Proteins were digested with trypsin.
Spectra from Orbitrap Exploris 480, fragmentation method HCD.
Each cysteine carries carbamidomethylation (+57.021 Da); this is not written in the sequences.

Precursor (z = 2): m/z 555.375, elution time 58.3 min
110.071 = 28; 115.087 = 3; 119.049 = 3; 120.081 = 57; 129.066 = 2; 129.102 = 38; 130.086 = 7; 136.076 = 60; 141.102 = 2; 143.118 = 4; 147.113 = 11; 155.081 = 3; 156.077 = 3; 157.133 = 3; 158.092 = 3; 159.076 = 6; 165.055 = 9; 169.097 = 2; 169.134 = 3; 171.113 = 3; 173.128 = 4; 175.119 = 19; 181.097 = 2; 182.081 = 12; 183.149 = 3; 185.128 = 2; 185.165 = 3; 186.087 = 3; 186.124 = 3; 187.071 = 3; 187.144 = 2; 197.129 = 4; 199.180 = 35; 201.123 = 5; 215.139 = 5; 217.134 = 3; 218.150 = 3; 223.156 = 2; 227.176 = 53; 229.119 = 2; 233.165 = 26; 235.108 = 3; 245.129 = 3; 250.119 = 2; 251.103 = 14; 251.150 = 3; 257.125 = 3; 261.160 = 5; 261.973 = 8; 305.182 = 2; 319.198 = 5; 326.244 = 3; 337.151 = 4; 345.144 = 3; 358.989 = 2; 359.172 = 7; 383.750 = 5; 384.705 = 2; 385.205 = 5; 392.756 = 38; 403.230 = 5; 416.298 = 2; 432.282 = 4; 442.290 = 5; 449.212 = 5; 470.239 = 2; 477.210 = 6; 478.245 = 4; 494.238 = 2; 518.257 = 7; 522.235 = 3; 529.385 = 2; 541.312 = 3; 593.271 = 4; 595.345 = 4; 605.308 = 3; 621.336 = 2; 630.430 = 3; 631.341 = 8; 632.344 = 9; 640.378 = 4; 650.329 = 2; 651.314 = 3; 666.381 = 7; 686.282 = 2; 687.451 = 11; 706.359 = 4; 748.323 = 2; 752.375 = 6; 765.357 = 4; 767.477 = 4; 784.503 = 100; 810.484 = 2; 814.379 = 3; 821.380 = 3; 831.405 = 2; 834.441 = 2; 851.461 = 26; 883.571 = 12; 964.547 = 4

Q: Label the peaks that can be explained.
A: 175.119 -> y1 +R, 416.298 -> y3 +LK, 529.385 -> y4 +L, 630.430 -> y5 +T, 687.451 -> y6 +G, 784.503 -> y7 +P, 392.756 -> y7++, 883.571 -> y8 +V, 442.290 -> y8++, 227.176 -> b2 +LL, 326.244 -> b3 +V, 158.092 -> y1-NH3, 767.477 -> y7-NH3, 383.750 -> y7-H2O++, 199.180 -> a2

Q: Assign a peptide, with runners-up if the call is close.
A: LLVPGTLLKR
Confidence: 99%
Apparently also in the isolation window: FLGQAYLTAK (2+), giving 147.113 -> y1, 218.150 -> y2, 261.160 -> b2, 319.198 -> y3, 432.282 -> y4, 595.345 -> y5, 666.381 -> y6, 851.461 -> y8, 964.547 -> y9